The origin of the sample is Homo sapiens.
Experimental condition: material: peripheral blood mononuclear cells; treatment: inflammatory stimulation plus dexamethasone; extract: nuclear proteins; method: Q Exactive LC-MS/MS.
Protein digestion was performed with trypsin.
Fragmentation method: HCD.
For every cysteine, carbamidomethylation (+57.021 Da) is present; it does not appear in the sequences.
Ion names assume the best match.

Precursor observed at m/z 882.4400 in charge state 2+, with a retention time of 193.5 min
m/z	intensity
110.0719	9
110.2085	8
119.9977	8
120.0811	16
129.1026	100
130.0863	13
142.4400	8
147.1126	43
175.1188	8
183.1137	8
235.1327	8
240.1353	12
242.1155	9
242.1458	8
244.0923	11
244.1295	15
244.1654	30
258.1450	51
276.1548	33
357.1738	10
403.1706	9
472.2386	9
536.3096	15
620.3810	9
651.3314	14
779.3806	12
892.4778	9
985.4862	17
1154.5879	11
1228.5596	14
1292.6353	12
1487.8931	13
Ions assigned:
m/z 147.1126: y1 +K
m/z 276.1548: y2 +E
m/z 536.3096: y4 +FI
m/z 651.3314: y5 +D
m/z 779.3806: y6 +Q
m/z 892.4778: y7 +L
m/z 1292.6353: y11
m/z 244.1295: b2 +KD
m/z 472.2386: b4 +DL
m/z 985.4862: b9
m/z 1228.5596: b11 +QD
m/z 129.1026: y1-H2O
m/z 130.0863: y1-NH3
m/z 258.1450: y2-H2O
m/z 244.0923: int(QD)
m/z 357.1738: int(LQD)
m/z 120.0811: F immonium
Assignment: KDDLGDDLLQDFIEK, very high, 99%
Modified residues: none; Calculated monoisotopic mass: 1762.8625 Da; Error: +1.7 ppm; Matched intensity: 71%; Cleavages seen: 8 of 14; From protein: GTPase IMAP family member 8 (GIMAP8, Q8ND71)